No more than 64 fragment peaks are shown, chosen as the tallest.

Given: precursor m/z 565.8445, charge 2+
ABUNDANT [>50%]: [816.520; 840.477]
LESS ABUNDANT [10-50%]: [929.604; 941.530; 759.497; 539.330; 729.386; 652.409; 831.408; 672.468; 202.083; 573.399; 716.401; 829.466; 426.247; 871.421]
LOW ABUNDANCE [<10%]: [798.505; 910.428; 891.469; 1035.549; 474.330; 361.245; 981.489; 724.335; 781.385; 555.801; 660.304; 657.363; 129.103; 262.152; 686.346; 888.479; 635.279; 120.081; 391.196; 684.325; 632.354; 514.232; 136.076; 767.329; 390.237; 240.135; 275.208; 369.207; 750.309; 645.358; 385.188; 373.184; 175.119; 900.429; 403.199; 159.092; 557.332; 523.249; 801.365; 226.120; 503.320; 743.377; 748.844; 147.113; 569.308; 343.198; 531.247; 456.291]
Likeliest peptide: SNLGSVVITLK
Confidence: very high, 99%
Modifications: none | Chemical formula: C50H91N13O16 | Calculated mass: 1129.6707 Da | Precursor mass error: +3.3 ppm | Intensity explained: 40% | Bond coverage: 8 of 10
Peak annotations: {"147.113": "y1", "361.245": "y3", "474.330": "y4", "573.399": "y5", "672.468": "y6", "759.497": "y7", "816.520": "y8", "929.604": "y9", "202.083": "b2", "657.363": "b7", "129.103": "y1-H2O", "798.505": "y8-H2O", "557.332": "precursor-NH3++", "343.198": "GSVV internal"}

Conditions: Species in the dataset: Homo sapiens and Toxoplasma gondii RH. Conditions of this sample: strain: RH AP2XII-1 mAID / AP2XI-2 mAID; material: infected human foreskin fibroblast cells; genotype: AP2XII-1 and AP2XI-2 conditional double knockdown (auxin-inducible degron); treatment: indole-3-acetic acid (AP2 depletion); time: 48 h; medium: DMEM with 10% fetal bovine serum. Cleavage enzyme: trypsin. The spectra were recorded on Q Exactive HF.